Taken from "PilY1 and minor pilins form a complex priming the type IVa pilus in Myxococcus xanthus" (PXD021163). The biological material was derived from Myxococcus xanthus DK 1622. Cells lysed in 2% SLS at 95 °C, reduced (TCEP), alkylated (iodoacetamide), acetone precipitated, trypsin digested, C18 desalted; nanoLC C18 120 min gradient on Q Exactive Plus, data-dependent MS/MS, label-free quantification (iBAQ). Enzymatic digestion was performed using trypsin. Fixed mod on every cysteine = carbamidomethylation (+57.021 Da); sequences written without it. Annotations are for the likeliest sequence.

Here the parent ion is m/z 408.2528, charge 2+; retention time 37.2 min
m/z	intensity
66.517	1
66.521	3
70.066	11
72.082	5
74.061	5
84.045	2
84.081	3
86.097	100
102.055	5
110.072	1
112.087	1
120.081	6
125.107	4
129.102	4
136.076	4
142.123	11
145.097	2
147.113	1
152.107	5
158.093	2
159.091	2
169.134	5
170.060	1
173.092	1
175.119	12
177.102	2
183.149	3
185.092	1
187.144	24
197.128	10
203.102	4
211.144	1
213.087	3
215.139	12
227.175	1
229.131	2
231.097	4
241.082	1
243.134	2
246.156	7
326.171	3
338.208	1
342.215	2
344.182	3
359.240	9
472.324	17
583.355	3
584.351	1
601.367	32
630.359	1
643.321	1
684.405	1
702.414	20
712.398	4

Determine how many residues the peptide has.
7 residues in total.

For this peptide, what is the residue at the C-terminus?
Arginine (R)

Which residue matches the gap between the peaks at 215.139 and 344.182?
It works out to 129.043, which fits glutamate (E) (residue mass 129.043).

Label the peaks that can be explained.
74.061 (imm(T)), 84.045 (imm(E-H2O)), 86.097 (imm(L/I)), 102.055 (imm(E)), 112.087 (imm(R-NH3)), 158.093 (y1-NH3), 175.119 (y1), 187.144 (a2), 197.128 (b2-H2O), 203.102 (TE-CO internal), 213.087 (TE-H2O internal), 215.139 (b2), 227.175 (LL internal), 229.131 (y2-NH3), 231.097 (TE internal), 243.134 (EL internal), 246.156 (y2), 326.171 (b3-H2O), 342.215 (y3-NH3), 344.182 (b3), 359.240 (y3), 472.324 (y4), 583.355 (y5-H2O), 601.367 (y5), 684.405 (y6-H2O), 702.414 (y6)

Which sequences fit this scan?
{"LTELLAR": "very high, 98%"}

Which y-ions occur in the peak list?
y1, y2, y3, y4, y5 and y6.

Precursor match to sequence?
The error is -0.3 ppm, given a calculated m/z of 408.2529.

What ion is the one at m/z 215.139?
You are looking at b2 at m/z 215.139, which corresponds to the first 2 residues (LT), charge 1+.

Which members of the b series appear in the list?
b2 and b3.